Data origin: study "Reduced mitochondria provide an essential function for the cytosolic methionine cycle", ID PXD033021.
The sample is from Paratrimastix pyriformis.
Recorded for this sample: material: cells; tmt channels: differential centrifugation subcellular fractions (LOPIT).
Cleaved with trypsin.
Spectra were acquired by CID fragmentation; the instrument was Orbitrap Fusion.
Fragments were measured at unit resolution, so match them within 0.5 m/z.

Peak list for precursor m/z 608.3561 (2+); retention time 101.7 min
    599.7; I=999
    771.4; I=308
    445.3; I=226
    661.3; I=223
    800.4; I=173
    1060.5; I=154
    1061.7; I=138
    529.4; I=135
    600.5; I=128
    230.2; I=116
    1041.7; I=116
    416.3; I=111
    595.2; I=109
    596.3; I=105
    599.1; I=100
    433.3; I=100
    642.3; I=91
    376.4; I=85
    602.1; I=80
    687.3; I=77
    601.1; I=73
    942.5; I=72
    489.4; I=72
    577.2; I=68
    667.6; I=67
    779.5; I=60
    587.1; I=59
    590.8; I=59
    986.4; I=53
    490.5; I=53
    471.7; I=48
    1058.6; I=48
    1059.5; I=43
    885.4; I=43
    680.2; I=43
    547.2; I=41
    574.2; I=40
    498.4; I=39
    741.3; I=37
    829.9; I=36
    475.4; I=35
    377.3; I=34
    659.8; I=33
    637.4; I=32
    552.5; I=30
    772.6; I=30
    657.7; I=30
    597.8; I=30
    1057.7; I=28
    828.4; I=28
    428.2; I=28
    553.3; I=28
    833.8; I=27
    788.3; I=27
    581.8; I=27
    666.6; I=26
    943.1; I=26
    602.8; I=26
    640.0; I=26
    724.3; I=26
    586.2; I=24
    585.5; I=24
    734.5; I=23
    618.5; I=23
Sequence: [+229.1629]-WLLENGVR - confident, 99%
Calculated mass: 1214.6974 Da | Precursor error: +0.2 ppm | Matched intensity: 46% | Bonds covered: 7 of 7 | Protein: Narbonolide/10-deoxymethynolide synthase PikA1 (PAPYR_8948, A0ABQ8U9J5) | Residues: 15179-15186 | Precursor neutral mass: 1214.698 Da | Residues whose order the peaks leave open: none
Peak annotations: b1 at 416.3 | y4-17 at 428.2 | y4 at 445.3 | b2 at 529.4 | y5 at 574.2 | precursor-18^2+ at 599.7 | b3 at 642.3 | y6 at 687.3 | b4 at 771.4 | y7 at 800.4 | b5 at 885.4 | b6 at 942.5 | b7 at 1041.7